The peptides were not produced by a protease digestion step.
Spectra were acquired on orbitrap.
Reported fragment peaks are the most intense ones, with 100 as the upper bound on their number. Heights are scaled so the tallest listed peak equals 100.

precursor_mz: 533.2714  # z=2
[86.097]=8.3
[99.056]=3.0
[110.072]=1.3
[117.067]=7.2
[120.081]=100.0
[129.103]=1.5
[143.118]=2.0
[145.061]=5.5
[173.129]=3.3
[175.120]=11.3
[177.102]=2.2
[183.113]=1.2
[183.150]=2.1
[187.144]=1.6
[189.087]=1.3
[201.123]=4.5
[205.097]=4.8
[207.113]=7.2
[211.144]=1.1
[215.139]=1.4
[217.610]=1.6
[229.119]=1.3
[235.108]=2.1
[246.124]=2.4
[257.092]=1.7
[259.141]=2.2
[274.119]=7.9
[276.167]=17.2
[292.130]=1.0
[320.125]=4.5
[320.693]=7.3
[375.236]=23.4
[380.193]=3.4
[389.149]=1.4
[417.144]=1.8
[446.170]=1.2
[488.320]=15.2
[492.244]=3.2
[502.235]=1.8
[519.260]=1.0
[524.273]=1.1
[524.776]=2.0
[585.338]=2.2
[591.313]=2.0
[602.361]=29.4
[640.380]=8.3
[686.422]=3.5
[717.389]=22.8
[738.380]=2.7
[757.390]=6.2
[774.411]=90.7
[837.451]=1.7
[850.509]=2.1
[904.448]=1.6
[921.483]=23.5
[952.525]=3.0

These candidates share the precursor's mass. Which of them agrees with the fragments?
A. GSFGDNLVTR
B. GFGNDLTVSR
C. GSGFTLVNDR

Answer: A
Counting the matched b and y ions gives 10 for A, 2 for B and 4 for C.

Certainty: 99%
Annotated peaks: 86.097 -> imm(L/I); 117.067 -> a2; 120.081 -> imm(F); 145.061 -> b2; 173.129 -> internal VT-CO; 175.120 -> y1; 177.102 -> internal FG-CO; 183.113 -> internal VT-H2O; 201.123 -> internal VT; 205.097 -> internal FG; 207.113 -> internal SF-CO; 235.108 -> internal SF; 259.141 -> y2-NH3; 274.119 -> b3-H2O; 276.167 -> y2; 292.130 -> b3; 320.125 -> internal FGD; 375.236 -> y3; 446.170 -> b5-H2O; 488.320 -> y4; 585.338 -> y5-NH3; 602.361 -> y5; 717.389 -> y6; 757.390 -> y7-NH3; 774.411 -> y7; 904.448 -> y8-NH3; 921.483 -> y8